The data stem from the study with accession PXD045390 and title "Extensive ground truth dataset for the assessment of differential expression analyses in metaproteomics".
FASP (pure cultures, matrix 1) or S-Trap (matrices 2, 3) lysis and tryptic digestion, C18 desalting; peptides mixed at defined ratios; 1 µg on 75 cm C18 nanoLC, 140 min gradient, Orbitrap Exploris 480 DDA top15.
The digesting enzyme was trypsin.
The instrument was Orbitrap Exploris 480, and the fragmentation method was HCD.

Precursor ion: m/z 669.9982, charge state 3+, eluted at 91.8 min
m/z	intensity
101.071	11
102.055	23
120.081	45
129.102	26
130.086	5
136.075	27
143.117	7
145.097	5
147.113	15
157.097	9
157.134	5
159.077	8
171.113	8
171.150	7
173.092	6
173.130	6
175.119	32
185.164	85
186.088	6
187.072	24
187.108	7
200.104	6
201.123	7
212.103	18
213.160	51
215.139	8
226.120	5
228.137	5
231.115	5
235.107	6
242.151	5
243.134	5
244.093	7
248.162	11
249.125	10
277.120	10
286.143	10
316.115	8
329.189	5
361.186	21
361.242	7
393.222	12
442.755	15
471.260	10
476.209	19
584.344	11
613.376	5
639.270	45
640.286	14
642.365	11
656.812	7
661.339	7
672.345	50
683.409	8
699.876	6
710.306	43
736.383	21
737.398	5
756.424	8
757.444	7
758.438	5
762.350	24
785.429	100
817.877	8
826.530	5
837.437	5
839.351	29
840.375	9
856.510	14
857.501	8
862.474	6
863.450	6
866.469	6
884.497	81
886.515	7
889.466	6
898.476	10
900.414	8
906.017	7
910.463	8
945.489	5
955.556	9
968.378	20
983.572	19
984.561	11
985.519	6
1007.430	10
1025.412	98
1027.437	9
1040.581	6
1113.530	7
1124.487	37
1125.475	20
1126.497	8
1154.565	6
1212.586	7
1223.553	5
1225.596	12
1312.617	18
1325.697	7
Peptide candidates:
- ERFPAALVVGEEAYDADR (confidence 98%)
Molecular formula: C88H134N24O30
Mass error: +1.5 ppm
Explained intensity: 61%
Backbone bonds with an ion: 11 of 17
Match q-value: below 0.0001
Precursor neutral mass: 2006.973 Da
Residues the ladder does not order: E1-A6, A16-D17
Peaks accounted for: y1 = 175.119 | y3 = 361.186 | y4 = 476.209 | y5 = 639.270 | y6 = 710.306 | y7 = 839.351 | y8 = 968.378 | y9 = 1025.412 | y10 = 1124.487 | y11 = 1223.553 | b6 = 672.345 | b7 = 785.429 | b7²⁺ = 393.222 | b8 = 884.497 | b8²⁺ = 442.755 | b9 = 983.572 | b10 = 1040.581 | a1 = 102.055 | internal-VG-CO = 129.102 | internal-VG = 157.097 | internal-GE-CO = 159.077 | internal-LV-CO = 185.164 | internal-GE = 187.072 | internal-LV = 213.160 | internal-AY = 235.107 | internal-GEE = 316.115 | imm. F = 120.081 | imm. Y = 136.075